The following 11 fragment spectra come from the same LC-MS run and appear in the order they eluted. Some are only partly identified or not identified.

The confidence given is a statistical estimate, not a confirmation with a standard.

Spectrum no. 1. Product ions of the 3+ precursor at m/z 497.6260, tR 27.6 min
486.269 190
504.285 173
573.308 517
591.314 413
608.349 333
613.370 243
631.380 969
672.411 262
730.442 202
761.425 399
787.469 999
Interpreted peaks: 787.469 [y7] | 631.380 [y5] | 573.308 [b5-H2O] | 591.314 [b5] | 761.425 [b7] | 608.349 [y11++] | 613.370 [y5-H2O] | 730.442 [y6] | 486.269 [b4-H2O] | 504.285 [b4]
Proposed sequence: KFVESLGVEK[Carbamidomethyl]IGK [low] / KFVESLGVE[Carbamidomethyl]KIGK [very low] / KFVESLGVEKIGK[Carbamidomethyl] [very low]

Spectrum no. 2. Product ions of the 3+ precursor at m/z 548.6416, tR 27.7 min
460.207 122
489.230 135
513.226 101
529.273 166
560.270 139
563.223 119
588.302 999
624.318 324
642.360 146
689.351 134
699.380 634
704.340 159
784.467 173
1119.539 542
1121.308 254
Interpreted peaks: 588.302 [y6] | 1119.539 [y11] | 624.318 [y12++] | 560.270 [y11++] | 689.351 [y7]
Proposed sequence: GILLKPSM[Oxidation]VTPGAESK [high] / GILLKP[Oxidation]SMVTPGAESK [very low]
PTMs: oxidation on M8 | Calculated monoisotopic mass: 1642.8964 Da | Bond coverage: 4 of 15

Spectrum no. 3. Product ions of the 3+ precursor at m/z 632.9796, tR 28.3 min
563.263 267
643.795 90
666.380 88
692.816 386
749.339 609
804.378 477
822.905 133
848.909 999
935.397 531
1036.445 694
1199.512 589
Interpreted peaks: 848.909 [y16++] | 1036.445 [y10] | 749.339 [y7] | 1199.512 [y11] | 935.397 [y9] | 804.378 [y15-H2O++] | 692.816 [y13++] | 563.263 [y5]
Proposed sequence: SLAQLGKYTGEGESEEAK [high]
PTMs: none | Calculated monoisotopic mass: 1895.9113 Da | Bond coverage: 7 of 17

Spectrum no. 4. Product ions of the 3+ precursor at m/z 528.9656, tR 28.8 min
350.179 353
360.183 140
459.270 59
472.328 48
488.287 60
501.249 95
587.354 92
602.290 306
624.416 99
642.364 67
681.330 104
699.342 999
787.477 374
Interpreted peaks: 699.342 [y6] | 787.477 [b7] | 350.179 [y6++] | 602.290 [y5] | 681.330 [y6-H2O] | 624.416 [b6] | 501.249 [y4] | 488.287 [KPVY internal]
Proposed sequence: ISVKPVYVPTS[Formyl]PNR [very low]

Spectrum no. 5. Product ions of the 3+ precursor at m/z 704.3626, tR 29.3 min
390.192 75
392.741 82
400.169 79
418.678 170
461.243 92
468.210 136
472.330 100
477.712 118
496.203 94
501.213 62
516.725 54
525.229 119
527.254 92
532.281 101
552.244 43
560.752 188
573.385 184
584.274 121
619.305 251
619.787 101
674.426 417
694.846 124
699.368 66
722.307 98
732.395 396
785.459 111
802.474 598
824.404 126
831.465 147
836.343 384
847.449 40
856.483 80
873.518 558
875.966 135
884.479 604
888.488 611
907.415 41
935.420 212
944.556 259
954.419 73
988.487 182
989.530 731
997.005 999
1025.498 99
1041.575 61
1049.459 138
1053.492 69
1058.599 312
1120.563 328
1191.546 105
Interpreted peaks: none
Proposed sequence: not identified

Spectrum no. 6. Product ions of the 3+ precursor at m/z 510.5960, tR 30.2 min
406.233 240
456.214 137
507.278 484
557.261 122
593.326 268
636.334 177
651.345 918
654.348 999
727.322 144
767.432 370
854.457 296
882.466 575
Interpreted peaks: 654.348 [y6] | 507.278 [y5] | 767.432 [y7] | 854.457 [y8] | 406.233 [y4] | 636.334 [y6-H2O] | 456.214 [b5-H2O] | 557.261 [b6-H2O]
Proposed sequence: PSTSTTTSIFTSATK [high]
PTMs: none | Calculated monoisotopic mass: 1528.7621 Da | Bond coverage: 5 of 14

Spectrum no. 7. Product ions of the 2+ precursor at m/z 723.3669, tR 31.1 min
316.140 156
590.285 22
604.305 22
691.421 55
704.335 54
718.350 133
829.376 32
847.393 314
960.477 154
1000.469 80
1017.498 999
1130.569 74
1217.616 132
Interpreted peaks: 1017.498 [y9] | 847.393 [y7] | 960.477 [y8] | 718.350 [y6] | 1217.616 [y11] | 1000.469 [y9-NH3] | 829.376 [y7-H2O] | 604.305 [y5]
Proposed sequence: LDSIGLENTE[Methyl]ANR [low] / LDSIGLE[Methyl]NTEANR [very low] / LDSIGLENTEANR[Methyl] [very low]

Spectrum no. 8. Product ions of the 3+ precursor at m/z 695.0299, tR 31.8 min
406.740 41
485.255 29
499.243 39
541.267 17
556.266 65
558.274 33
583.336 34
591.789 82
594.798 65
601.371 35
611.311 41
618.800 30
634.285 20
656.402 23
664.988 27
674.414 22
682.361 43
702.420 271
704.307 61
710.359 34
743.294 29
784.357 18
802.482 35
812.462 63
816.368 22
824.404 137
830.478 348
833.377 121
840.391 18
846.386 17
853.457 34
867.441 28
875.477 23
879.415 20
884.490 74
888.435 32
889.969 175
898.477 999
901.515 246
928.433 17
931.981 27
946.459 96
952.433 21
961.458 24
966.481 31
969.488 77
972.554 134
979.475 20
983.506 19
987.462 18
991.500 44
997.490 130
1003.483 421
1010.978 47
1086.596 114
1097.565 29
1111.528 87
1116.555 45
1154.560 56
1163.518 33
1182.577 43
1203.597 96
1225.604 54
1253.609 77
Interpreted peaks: 898.477 [y17++] | 830.478 [y7] | 702.420 [y6] | 901.515 [y8] | 889.969 [y17-NH3++] | 972.554 [y9] | 997.490 [b9] | 1086.596 [y10] | 1111.528 [b10] | 591.789 [b11++] | 1253.609 [b12] | 884.490 [y8-NH3] | 556.266 [b10++] | 812.462 [y7-H2O] | 1182.577 [b11] | 406.740 [y7-H2O++] | 499.243 [b9++] | 601.371 [y5] | 558.274 [b5] | 618.800 [b12-NH3++] | 979.475 [b9-H2O]
Proposed sequence: TWGGRPENVNAAQTT[Formyl]LLAR [moderate] / TWGGRPENVNAAQT[Formyl]TLLAR [very low]

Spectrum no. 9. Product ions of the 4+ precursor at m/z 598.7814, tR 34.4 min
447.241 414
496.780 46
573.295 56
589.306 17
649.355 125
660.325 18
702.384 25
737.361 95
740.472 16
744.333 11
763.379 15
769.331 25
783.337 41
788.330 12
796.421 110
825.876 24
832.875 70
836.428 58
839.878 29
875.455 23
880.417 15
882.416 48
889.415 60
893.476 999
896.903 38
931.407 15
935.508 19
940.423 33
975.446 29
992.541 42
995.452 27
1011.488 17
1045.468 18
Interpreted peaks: none
Proposed sequence: unassigned

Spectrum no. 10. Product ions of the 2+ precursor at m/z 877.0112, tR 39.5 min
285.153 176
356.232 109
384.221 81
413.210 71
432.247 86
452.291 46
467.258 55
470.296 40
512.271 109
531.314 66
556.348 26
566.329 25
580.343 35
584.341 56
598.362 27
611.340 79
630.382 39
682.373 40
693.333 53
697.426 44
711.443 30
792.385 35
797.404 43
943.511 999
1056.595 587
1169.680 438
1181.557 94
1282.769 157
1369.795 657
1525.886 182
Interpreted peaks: 943.511 [y9] | 1369.795 [y13] | 1056.595 [y10] | 1169.680 [y11] | 1525.886 [y15] | 285.153 [b3] | 1282.769 [y12] | 356.232 [a4] | 512.271 [PTDVV internal] | 432.247 [y4] | 384.221 [b4] | 611.340 [PTDVVV internal] | 531.314 [y5] | 584.341 [b6] | 697.426 [b7] | 630.382 [y6] | 556.348 [a6] | 566.329 [b6-H2O]
Proposed sequence: AK[Formyl]GVSLLLPTDVVVADK [high]
PTMs: formylation on K2 | Calculated monoisotopic mass: 1752.0033 Da | Bond coverage: 10 of 16

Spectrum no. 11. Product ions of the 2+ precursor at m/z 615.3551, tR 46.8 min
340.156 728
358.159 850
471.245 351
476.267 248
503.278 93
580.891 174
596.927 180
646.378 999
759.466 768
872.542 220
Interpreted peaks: 646.378 [y6] | 358.159 [b3] | 759.466 [y7] | 340.156 [b3-H2O] | 471.245 [b4] | 476.267 [y4] | 872.542 [y8]
Proposed sequence: EIDLIVADITK [high]
PTMs: none | Calculated monoisotopic mass: 1228.6915 Da | Bond coverage: 4 of 10

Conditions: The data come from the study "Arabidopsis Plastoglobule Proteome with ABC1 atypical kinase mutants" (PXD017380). Sample: Arabidopsis thaliana. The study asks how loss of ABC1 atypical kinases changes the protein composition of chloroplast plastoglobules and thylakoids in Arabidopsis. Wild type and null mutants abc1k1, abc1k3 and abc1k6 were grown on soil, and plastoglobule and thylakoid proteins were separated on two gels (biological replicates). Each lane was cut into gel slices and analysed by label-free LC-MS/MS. Peptides were generated by digestion with trypsin. Data were collected on Q Exactive.